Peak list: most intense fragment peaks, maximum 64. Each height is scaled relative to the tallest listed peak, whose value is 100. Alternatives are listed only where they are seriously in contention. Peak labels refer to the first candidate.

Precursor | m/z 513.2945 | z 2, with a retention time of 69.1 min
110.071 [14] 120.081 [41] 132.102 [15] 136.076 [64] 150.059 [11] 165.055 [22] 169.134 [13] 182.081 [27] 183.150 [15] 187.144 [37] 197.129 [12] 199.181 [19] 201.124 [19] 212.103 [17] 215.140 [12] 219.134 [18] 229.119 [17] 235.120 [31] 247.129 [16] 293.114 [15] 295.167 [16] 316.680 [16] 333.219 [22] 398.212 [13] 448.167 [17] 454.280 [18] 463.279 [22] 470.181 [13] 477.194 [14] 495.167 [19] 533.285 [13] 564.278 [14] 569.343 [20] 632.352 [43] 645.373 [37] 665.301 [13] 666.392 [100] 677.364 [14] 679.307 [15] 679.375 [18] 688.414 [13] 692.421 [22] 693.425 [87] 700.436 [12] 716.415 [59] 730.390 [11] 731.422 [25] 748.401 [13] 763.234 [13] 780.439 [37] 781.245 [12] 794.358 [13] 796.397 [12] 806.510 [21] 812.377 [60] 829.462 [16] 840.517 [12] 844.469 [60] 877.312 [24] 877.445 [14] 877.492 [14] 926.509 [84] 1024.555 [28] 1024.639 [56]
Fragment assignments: y8 = 926.509, Y immonium = 136.076, b6 = 632.352, b7 = 731.422, y2 = 295.167, b6^2+ = 316.680, y7 = 829.462, y1 = 132.102, H immonium = 110.071, a2 = 169.134, int. PIGQH = 533.285, b2 = 197.129
ID: VPIGQHVYL
Match confidence: 99%
Monoisotopic mass: 1024.5706 Da
Mass error: +3.8 ppm
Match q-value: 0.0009
Residues whose order the peaks leave open: I3-H6

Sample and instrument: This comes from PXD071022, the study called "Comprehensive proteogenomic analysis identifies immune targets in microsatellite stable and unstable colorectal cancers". Sample organism: Homo sapiens. Sample conditions: material: primary tumor tissue (rectum); clinical group: rectum adenocarcinoma; extract: HLA class I peptides (W6/32 immunoprecipitation). The peptides under study were measured in the absence of a protease digestion step. Tandem mass spectra were obtained on Orbitrap Ascend.